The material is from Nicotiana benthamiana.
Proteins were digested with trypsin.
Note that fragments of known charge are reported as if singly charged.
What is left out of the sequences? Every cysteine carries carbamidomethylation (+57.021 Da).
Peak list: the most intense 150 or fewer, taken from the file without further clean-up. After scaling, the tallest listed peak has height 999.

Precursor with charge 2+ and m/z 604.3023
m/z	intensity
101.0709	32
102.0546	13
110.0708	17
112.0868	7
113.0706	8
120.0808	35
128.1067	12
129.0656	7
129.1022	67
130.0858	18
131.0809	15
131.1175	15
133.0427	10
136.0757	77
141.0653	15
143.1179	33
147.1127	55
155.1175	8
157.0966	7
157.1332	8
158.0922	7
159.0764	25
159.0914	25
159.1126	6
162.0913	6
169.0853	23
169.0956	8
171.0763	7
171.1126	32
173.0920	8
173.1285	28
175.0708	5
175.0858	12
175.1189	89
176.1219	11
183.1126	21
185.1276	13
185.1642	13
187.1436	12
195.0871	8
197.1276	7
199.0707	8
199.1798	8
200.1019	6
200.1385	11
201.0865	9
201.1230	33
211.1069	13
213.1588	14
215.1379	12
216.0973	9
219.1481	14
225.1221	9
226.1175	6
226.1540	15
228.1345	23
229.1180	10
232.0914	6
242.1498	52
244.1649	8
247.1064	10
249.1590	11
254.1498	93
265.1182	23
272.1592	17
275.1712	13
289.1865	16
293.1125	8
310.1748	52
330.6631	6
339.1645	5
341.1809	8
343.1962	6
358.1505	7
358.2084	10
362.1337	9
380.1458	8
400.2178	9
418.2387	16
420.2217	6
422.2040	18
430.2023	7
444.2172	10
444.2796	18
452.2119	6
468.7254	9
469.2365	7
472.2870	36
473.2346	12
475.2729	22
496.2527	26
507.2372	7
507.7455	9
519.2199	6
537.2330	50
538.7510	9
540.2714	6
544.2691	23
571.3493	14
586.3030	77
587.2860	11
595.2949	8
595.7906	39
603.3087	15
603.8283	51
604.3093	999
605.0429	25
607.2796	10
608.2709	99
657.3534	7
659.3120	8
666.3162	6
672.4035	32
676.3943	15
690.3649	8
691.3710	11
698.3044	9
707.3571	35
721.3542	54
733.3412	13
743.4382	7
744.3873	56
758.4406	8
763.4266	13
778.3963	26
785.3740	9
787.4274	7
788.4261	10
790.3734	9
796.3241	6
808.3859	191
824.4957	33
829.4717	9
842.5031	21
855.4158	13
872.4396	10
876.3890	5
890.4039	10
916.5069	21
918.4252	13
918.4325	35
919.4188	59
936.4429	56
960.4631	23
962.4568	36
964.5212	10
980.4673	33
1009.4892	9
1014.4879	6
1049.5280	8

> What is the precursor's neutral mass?
1206.590 Da, the result of (m/z minus 1.00728) times 2.

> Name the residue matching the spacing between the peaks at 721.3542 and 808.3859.
With a residue mass of 87.0320, serine (S) matches the gap of 87.0317.

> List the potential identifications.
GTLQSLADM[Oxidation]QK, very high

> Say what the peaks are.
  147.11 y1
  275.17 y2
  422.20 y3
  537.23 y4
  608.27 y5
  721.35 y6
  808.39 y7
  936.44 y8
  468.73 y8++
  1049.53 y9
  159.08 b2
  272.16 b3
  400.22 b4
  129.10 y1-H2O
  130.09 y1-NH3
  358.21 y3-CH4SO
  473.23 y4-CH4SO
  519.22 y4-H2O
  544.27 y5-CH4SO
  657.35 y6-CH4SO
  744.39 y7-CH4SO
  790.37 y7-H2O
  918.43 y8-H2O
  919.42 y8-NH3
  141.07 b2-H2O
  254.15 b3-H2O
  469.24 b5-H2O
  131.08 a2
  244.16 a3
  595.29 precursor-H2O++
  595.79 precursor-NH3++
  343.20 internal TLQ
  101.07 immonium Q

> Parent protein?
RRP12-like protein (LOC104218881, A0A1U7VZF5, Nicotiana sylvestris), residues 443 to 453; it is shared, with other genes numbering 2.

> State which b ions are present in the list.
b2, b3 and b4.